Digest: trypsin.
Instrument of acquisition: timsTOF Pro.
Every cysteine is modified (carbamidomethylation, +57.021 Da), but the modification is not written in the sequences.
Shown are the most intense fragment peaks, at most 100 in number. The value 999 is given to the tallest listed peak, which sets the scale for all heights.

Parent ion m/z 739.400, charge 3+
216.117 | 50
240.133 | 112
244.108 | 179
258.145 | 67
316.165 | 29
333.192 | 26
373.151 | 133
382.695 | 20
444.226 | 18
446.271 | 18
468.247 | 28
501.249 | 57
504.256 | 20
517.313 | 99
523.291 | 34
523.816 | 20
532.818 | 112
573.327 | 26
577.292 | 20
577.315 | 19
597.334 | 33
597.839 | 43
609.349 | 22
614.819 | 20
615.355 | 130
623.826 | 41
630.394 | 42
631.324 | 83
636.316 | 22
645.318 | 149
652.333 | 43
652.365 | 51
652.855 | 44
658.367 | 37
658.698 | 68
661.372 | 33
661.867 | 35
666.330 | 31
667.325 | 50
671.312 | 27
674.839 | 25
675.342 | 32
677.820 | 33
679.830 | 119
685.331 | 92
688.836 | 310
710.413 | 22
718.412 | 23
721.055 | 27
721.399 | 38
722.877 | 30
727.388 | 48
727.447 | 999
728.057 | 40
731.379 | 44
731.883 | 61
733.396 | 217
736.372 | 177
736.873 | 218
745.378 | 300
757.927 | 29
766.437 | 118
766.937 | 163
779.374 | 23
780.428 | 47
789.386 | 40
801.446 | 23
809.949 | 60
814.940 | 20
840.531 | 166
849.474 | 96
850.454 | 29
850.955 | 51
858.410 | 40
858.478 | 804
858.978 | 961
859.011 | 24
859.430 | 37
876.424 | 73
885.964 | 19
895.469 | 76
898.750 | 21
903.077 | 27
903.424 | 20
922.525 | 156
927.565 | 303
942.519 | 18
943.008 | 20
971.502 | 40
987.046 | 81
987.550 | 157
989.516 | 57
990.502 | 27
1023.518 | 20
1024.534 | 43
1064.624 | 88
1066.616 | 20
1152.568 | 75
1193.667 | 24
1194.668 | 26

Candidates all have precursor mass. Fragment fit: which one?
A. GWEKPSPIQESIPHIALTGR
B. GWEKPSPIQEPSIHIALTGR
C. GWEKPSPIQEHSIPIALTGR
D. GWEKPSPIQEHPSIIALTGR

The answer is GWEKPSPIQEHSIPIALTGR, option C. The matched b and y ions number 24 for A, 24 for B, 29 for C and 26 for D.

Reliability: 99%
Peak identities: 333.19: y3; 446.27: y4; 517.31: y5; 630.39: y6; 727.45: y7; 840.53: y8; 927.57: y9; 1064.62: y10; 532.82: y10^2; 1193.67: y11; 597.33: y11^2; 661.37: y12^2; 766.44: y14^2; 809.95: y15^2; 858.48: y16^2; 922.53: y17^2; 615.36: y17^3; 987.05: y18^2; 658.37: y18^3; 244.11: b2; 373.15: b3; 501.25: b4; 685.33: b6; 895.47: b8; 1023.52: b9; 1152.57: b10; 645.32: b11^2; 688.84: b12^2; 745.38: b13^2; 850.45: b15^2; 885.96: b16^2; 316.17: y3-NH3; 710.41: y7-NH3; 523.82: y10-H2O^2; 652.37: y12-H2O^2; 652.86: y12-NH3^2; 757.93: y14-NH3^2; 801.45: y15-NH3^2; 849.47: y16-H2O^2; 667.33: b6-H2O; 382.70: b7-H2O^2; 636.32: b11-H2O^2; 679.83: b12-H2O^2; 736.37: b13-H2O^2; 216.12: a2; 733.40: precursor-H2O^3; 240.13: int. EK-H2O; 258.15: int. EK; 444.23: int. WEK; 468.25: int. PIQE; 523.29: int. PSPIQ; 652.33: int. PSPIQE; 597.84: y11^2+i; 658.70: y18^3+i; 661.87: y12^2+i; 736.87: b13-H2O^2+i; 766.94: y14^2+i; 850.96: b15^2+i; 858.98: y16^2+i; 987.55: y18^2+i; 1194.67: y11+i